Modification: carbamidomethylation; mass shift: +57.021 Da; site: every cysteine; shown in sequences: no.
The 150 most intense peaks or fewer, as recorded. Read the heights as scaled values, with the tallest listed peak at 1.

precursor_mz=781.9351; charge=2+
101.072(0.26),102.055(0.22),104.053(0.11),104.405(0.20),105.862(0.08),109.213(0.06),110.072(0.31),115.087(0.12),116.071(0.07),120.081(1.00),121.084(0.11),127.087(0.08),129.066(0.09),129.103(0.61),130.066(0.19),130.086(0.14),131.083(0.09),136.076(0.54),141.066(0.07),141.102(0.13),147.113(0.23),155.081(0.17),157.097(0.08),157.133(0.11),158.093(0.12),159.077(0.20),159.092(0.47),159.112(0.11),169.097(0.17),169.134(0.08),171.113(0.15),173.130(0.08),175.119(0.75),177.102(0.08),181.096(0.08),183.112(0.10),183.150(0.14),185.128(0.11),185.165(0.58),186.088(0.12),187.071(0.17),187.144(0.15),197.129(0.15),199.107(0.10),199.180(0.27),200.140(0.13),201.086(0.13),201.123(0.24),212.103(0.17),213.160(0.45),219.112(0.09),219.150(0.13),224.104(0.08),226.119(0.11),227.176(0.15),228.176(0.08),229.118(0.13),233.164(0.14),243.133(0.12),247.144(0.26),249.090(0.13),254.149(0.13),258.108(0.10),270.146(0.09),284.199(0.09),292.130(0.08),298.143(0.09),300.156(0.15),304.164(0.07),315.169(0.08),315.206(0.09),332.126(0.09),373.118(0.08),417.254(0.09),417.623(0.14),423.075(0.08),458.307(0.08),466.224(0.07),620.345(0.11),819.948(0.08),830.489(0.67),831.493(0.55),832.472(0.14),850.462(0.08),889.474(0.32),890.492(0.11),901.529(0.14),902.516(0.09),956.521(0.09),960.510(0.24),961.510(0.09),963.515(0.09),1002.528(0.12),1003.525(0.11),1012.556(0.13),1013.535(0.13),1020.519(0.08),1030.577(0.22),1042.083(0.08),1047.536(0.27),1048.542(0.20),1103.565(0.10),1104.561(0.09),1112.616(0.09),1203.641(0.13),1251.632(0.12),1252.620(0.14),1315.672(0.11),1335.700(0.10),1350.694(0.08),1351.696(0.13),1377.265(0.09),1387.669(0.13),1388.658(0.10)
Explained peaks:
175.119  y1 +R
458.307  y4 +VIA
960.510  y10
1047.536  y11 +S
1251.632  y13 +GF
1350.694  y14 +V
213.160  b2 +IV
889.474  b10
158.093  y1-NH3
185.165  a2
186.088  int AGG
284.199  int VIA
292.130  int GFS
304.164  int VGF
120.081  imm F
121.084  imm F 13C
961.510  y10 13C
1048.542  y11 13C
1351.696  y14 13C
Hits:
  IVVGFSAGGTTDVIAR: 90%
Modifications: none; Formula: C69H115N19O22; Precursor error: +5.9 ppm; Intensity explained: 26%; Bond coverage: 7 of 15; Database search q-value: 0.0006; Organism: Bordetella bronchiseptica; Residues whose order the peaks leave open: I1-V2, G4-F5, A7-T10, T11-D12, V13-A15

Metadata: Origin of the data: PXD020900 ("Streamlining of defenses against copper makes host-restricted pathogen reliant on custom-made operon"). Species: Bordetella bronchiseptica. Sample details: material: cells; medium: Stainer-Scholte medium. Proteins were subjected to digestion with trypsin. Instrument = Q Exactive.